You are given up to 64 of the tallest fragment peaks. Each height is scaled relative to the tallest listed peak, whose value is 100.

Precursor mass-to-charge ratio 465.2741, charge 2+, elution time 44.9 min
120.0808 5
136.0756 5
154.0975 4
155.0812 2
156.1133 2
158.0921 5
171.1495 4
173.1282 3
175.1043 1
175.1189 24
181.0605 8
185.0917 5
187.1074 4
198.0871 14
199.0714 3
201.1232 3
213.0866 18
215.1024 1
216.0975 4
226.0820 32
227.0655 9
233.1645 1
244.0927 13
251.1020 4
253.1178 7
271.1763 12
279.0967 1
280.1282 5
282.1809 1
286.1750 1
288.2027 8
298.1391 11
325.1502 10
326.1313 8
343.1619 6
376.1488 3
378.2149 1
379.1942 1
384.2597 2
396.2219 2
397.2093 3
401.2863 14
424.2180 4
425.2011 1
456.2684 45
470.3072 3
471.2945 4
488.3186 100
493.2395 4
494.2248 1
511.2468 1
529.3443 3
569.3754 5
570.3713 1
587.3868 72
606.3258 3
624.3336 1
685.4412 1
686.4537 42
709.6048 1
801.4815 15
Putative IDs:
1. QDVVSLLR (almost certain)
Molecular formula: C40H72N12O13
Bonds covered: 7 of 7
Protein match: Hexokinase-3 (HK3, P52790)
Protein positions: 637-644
Protein's organism: Homo sapiens
What each peak is: 175.1189: y1; 288.2027: y2; 401.2863: y3; 488.3186: y4; 587.3868: y5; 686.4537: y6; 801.4815: y7; 244.0927: b2; 343.1619: b3; 158.0921: y1-NH3; 271.1763: y2-NH3; 384.2597: y3-NH3; 470.3072: y4-H2O; 471.2945: y4-NH3; 569.3754: y5-H2O; 226.0820: b2-H2O; 227.0655: b2-NH3; 325.1502: b3-H2O; 326.1313: b3-NH3; 424.2180: b4-H2O; 425.2011: b4-NH3; 511.2468: b5-H2O; 624.3336: b6-H2O; 216.0975: a2; 456.2684: prec-H2O++; 173.1282: int SL-CO; 187.1074: int VS; 201.1232: int SL; 215.1024: int DV; 286.1750: int VVS

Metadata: The sample was sourced from Homo sapiens. Fragmentation = HCD.